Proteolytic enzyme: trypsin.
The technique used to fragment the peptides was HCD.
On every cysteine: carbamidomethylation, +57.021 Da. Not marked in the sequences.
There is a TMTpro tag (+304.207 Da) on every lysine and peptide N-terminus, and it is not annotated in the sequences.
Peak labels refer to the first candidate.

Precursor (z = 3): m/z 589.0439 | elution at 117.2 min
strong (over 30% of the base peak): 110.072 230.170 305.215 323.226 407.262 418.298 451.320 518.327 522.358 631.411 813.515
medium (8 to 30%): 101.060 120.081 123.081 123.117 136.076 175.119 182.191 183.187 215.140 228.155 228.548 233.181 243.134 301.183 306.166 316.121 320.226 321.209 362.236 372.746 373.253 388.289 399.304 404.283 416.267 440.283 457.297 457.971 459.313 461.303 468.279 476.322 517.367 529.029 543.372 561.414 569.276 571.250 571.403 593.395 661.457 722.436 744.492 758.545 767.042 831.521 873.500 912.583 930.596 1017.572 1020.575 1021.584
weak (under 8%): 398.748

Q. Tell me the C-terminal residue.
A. Lysine, K.

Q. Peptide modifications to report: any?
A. Modifications to report: none.

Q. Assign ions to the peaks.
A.
intact tag 305.215
b1 404.283
y1 451.320
b2 518.327
y2 522.358
y3 593.395
b3 631.411
y4 722.436
b4 744.492
b5-H2O 813.515
b5 831.521
b6-H2O 912.583
b6 930.596

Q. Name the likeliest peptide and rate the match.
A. VNLLSVLEAAK (99%)